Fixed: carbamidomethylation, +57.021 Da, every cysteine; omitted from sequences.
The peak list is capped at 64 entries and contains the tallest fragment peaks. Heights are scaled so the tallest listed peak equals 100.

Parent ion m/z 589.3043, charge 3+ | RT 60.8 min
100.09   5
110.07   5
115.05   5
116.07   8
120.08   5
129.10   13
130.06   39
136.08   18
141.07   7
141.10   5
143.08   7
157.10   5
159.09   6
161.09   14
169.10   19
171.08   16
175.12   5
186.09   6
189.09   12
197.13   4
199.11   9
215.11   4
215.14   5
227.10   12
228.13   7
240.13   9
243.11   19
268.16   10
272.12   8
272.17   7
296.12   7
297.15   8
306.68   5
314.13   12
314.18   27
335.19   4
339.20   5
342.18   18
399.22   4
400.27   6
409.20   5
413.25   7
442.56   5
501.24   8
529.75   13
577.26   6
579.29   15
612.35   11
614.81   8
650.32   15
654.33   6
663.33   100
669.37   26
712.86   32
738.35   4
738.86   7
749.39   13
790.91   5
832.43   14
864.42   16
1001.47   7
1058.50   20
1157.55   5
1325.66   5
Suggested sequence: GGAGVVPAVGHDVGGYTPR
Posterior probability: 99%
Competing matches: -
Modified residues: none
Chemical formula: C77H120N24O24
Matched intensity: 64%
Bond coverage: 15 of 18
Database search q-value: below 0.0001
Neutral mass: 1764.891 Da
Stretches of unproven order: G15-T17
Ions assigned: 175.12 [y(1)] | 272.17 [y(2)] | 297.15 [y(5)(2+)] | 650.32 [y(6)] | 749.39 [y(7)] | 864.42 [y(8)] | 1001.47 [y(9)] | 501.24 [y(9)(2+)] | 1058.50 [y(10)] | 529.75 [y(10)(2+)] | 579.29 [y(11)(2+)] | 614.81 [y(12)(2+)] | 1325.66 [y(13)] | 663.33 [y(13)(2+)] | 712.86 [y(14)(2+)] | 790.91 [y(16)(2+)] | 115.05 [b(2)] | 186.09 [b(3)] | 243.11 [b(4)] | 342.18 [b(5)] | 654.33 [y(13)-H2O(2+)] | 738.86 [b(17)-H2O(2+)] | 215.11 [a(4)] | 314.18 [a(5)] | 129.10 [internal GV-CO] | 141.10 [internal PA-CO] | 157.10 [internal GV] | 169.10 [internal PA] | 197.13 [internal VP] | 199.11 [internal TP] | 228.13 [internal AGV] | 268.16 [internal VPA] | 272.12 [internal DVG] | 110.07 [immonium H] | 136.08 [immonium Y]

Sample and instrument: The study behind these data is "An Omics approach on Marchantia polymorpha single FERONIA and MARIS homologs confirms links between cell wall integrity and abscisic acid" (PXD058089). Sample species: Marchantia polymorpha. Recorded for this sample: run type: fraction series; material: thallus with rhizoids; pooled conditions: Tak-1, Tak-2, Mpfer-1, Mpmri-1; extract: strong cation exchange fractionation; fraction: SCX fraction 8. The enzyme used for digestion was trypsin. Measured on Q Exactive Plus (HCD).